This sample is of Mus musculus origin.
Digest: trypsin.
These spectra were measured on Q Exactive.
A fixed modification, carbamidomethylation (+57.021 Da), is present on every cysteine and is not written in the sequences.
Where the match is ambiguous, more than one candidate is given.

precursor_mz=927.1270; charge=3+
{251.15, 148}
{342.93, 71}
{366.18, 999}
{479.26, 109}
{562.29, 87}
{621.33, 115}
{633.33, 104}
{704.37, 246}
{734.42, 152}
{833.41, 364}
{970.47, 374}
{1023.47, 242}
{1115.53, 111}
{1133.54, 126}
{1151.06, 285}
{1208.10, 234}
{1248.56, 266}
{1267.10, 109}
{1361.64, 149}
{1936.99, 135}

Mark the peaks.
251.15,int(HI)
366.18,b3
479.26,b4
562.29,y5
621.33,b6
633.33,y6
704.37,y7
734.42,b7
833.41,y8
970.47,y9
1023.47,y18++
1115.53,y20++
1133.54,y10
1151.06,y21++
1248.56,y11
1361.64,y12

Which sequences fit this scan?
VEHIAALAQELNELDYHEAASVNSR (prob. 0.99)

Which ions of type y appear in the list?
y5, y6, y7, y8, y9, y10, y11, y12, y18, y20 and y21.

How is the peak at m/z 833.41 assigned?
m/z 833.41 is labelled y8, which refers to the last 8 residues (EAASVNSR), charge 1+.

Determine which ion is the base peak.
m/z 366.18 is identified as b3, representing the first 3 residues (VEH), charge 1+.

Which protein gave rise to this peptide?
Alpha-actinin-3 (Actn3, O88990), residues 464 to 488.